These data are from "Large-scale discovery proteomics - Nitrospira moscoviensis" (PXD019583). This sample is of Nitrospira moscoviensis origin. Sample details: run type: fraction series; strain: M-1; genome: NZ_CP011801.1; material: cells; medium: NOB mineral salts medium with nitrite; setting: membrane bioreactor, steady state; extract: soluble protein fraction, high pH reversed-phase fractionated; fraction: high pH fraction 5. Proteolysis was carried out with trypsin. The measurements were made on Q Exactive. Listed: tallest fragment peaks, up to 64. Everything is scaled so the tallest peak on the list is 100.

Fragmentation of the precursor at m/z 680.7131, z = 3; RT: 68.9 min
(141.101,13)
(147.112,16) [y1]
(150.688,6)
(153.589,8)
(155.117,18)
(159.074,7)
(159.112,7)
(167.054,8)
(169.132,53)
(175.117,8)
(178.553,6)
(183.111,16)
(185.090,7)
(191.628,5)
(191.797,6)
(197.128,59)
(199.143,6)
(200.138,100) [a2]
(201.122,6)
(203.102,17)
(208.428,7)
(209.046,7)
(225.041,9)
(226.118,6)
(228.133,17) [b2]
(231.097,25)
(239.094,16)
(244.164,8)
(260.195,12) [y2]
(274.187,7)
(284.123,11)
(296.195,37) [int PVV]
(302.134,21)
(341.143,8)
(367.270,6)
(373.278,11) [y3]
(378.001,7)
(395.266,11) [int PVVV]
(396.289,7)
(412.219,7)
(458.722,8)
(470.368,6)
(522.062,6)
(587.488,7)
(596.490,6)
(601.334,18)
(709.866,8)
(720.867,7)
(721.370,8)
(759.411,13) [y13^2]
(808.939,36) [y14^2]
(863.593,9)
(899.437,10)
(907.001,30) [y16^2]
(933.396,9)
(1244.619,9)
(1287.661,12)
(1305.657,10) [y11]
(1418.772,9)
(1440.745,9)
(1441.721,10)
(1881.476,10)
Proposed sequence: NIPVVVLTSSREEQDLIK
Probability correct: 90%
Not ruled out: none in contention
Modifications: none | Molecular formula: C89H154N24O30 | Error: -4.3 ppm | Share of listed intensity explained: 34% | Bonds covered: 7 of 17 | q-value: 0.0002 | Protein: Response regulator receiver protein (NITMOv2_2679, A0A0K2GDQ9) | Position in protein: 90-107 | Stretches of unproven order: N1-I2, P3-V4, V6-L7, T8-D15